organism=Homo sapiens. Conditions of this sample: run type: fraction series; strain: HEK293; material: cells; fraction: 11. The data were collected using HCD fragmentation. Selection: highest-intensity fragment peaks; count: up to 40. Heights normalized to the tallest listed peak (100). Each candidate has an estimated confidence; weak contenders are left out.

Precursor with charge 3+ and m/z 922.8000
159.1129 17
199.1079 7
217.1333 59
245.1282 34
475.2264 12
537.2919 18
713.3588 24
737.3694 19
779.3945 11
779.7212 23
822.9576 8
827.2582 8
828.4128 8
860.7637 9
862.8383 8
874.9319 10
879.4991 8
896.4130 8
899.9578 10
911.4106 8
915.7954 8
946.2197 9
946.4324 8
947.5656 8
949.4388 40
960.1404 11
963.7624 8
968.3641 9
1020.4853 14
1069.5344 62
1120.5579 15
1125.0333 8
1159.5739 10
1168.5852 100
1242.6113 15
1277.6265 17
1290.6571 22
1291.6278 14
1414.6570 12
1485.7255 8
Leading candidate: SVPFPTPLEAEIAHGSLAPDAEPHQR
Match probability: 90%
Molecular formula: C123H188N34O39
Calculated monoisotopic mass: 2765.3773 Da
Mass error: +0.3 ppm
Intensity explained: 68%
Bonds covered: 12 of 25
Precursor neutral mass: 2765.378 Da
Order not fixed by the main ion series: S1-V2, F4-T6, P7-E9, A10-E11, G15-L17, P19-D20, A21-E22, P23-R26
Assignments: 1168.5852 is b11; 1069.5344 is y20(2+); 217.1333 is internal-PF-CO; 949.4388 is y8; 245.1282 is internal-PF; 1290.6571 is y24(2+); 737.3694 is y6; 537.2919 is y4; 1277.6265 is y12; 159.1129 is a2; 1020.4853 is y9; 475.2264 is y8(2+); 1414.6570 is y13; 1159.5739 is y22-H2O(2+); 899.9578 is y17(2+); 860.7637 is y24(3+); 828.4128 is y23(3+); 1485.7255 is y14; 199.1079 is internal-PT